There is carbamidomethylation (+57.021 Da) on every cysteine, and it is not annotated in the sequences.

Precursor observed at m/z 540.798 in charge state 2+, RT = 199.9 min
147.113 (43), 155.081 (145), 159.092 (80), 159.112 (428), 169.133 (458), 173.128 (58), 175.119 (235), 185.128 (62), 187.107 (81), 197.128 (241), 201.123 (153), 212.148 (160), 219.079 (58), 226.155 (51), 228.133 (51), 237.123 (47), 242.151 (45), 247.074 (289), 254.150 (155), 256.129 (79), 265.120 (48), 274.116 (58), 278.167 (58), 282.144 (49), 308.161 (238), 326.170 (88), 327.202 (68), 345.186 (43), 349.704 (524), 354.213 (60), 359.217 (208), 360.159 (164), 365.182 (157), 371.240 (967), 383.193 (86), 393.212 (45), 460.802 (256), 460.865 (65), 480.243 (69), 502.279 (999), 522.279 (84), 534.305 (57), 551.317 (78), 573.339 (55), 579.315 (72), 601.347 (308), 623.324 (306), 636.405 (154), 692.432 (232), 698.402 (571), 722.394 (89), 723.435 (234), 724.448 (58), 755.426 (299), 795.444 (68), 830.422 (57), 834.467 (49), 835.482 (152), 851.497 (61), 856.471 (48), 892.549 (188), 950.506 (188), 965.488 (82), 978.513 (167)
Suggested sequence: [-17.0265]-QLTGPVMPVR (99%)
PTMs: cyclisation to pyroglutamate on the N-terminus
Calculated mass: 1079.5798 Da
Protein match: Large ribosomal subunit protein eL13 (RPL13, P26373)
Protein's organism: Homo sapiens
Observed mass: 1079.581 Da
Order not fixed by the main ion series: Q1-L2, P8-V9
Ions assigned: int. GP 155.081, y1 175.119, a2 197.128, int. GPV 254.150, int. TGP 256.129, b3-H2O 308.161, b3 326.170, y6 2+ 349.704, y3-NH3 354.213, b4-H2O 365.182, y3 371.240, b4 383.193, b5 480.243, y4 502.279, a6 551.317, b6 579.315, y5 601.347, y6 698.402, y7 755.426, y8 856.471

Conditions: This one is from Homo sapiens. Experimental condition: strain: U2OS; material: whole cell lysate; method: SILAC (light vs heavy arginine), Q Exactive Top10 DDA. How were the ions fragmented? By HCD.